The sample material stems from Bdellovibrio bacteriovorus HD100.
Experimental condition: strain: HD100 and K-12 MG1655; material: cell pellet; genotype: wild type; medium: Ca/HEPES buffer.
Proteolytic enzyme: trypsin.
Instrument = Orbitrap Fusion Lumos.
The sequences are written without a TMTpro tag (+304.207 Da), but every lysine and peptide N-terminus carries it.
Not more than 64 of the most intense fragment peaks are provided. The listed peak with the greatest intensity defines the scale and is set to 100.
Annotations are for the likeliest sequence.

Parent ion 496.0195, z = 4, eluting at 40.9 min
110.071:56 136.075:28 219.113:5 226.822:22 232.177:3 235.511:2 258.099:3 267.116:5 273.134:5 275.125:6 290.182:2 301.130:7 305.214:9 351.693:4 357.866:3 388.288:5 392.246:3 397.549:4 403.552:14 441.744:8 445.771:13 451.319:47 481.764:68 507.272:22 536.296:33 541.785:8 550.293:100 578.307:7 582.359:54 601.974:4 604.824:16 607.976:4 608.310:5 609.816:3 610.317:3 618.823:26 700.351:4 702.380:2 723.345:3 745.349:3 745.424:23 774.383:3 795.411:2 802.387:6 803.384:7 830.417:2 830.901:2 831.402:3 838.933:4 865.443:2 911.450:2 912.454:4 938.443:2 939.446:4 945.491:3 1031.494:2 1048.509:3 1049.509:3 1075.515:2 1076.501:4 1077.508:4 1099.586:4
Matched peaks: immonium H at 110.071, immonium Y at 136.075, int(HY-CO) at 273.134, int(HH) at 275.125, int(HY) at 301.130, intact tag at 305.214, y8^4 at 351.693, b1 at 392.246, y4^2 at 441.744, y1 at 451.319, b6^2 at 481.764, b2 at 507.272, b7-NH3^2 at 541.785, b7^2 at 550.293, b3 at 578.307, y2 at 582.359, b8-H2O^2 at 609.816, b8-H2O^2 M+1 at 610.317, b8^2 at 618.823, b9^2 at 700.351, y8^2 at 702.380, y3 at 745.424, y10^2 at 795.411, b6-NH3 at 945.491, b7 at 1099.586
Best candidate: SDALRDHHYMK 0.99
Calculated mass: 1980.0497 Da | Precursor error: -0.4 ppm | Share of listed intensity explained: 71% | Protein match: N-acetyltransferase domain-containing protein (Bd2465, Q6MKD4) | Protein positions: 77-87 | Species: Bdellovibrio bacteriovorus | Order not fixed by the main ion series: L4-D6